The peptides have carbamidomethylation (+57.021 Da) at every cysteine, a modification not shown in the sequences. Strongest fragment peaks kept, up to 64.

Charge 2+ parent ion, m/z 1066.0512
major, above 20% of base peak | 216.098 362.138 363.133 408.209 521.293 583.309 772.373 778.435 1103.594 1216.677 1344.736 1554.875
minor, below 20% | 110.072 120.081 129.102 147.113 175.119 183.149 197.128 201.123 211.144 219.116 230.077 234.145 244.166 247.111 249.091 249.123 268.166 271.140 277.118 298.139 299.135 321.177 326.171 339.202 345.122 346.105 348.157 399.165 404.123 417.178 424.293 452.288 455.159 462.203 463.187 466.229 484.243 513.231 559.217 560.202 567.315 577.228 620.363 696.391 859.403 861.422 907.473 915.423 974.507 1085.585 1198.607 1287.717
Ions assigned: {"1103.59": "y11", "363.13": "b3", "1554.88": "y16", "1344.74": "y14", "362.14": "internal-M[Oxidation]VD", "216.10": "b2", "521.29": "y5", "1216.68": "y12", "408.21": "y4", "583.31": "internal-PVESAV", "778.44": "y8", "326.17": "internal-DPL", "339.20": "internal-PLGA", "345.12": "b3-H2O", "247.11": "internal-M[Oxidation]V", "620.36": "y6", "484.24": "internal-PVESA", "907.47": "y9", "1287.72": "y13", "219.12": "internal-M[Oxidation]V-CO", "559.22": "b5-H2O", "452.29": "internal-PLGAL", "577.23": "b5", "129.10": "y1-H2O", "462.20": "b4", "249.09": "internal-TM[Oxidation]", "560.20": "b5-NH3", "463.19": "internal-TM[Oxidation]VD", "346.11": "b3-NH3", "183.15": "internal-PL-CO", "147.11": "y1", "1085.59": "y11-H2O", "321.18": "y3", "348.16": "internal-TM[Oxidation]V", "197.13": "internal-PV", "299.14": "b3-CH4SO", "513.23": "b5-CH4SO", "268.17": "internal-PLG", "234.15": "y2", "915.42": "b9", "211.14": "internal-PL", "201.12": "internal-LS"}
First choice: NTM[Oxidation]VDPLGALPVESAVLSSSK 99%
Mods: oxidation on M3
Molecular formula: C91H155N23O33S
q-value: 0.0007
Precursor neutral mass: 2130.088 Da
Stretches of unproven order: N1-T2, P6-L7, P11-V12, S14-A15

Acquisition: Species in the dataset: Spodoptera frugiperda and Trichoplusia ni. The sample: strain: Sf21; material: cells; extract: tryptic peptides, high pH reversed-phase prefractionated; method: MaxQuant Andromeda peak list, HCD FTMS. Protein digestion was performed with trypsin. Fragment peaks have been charge-reduced to 1+ wherever their charge could be determined.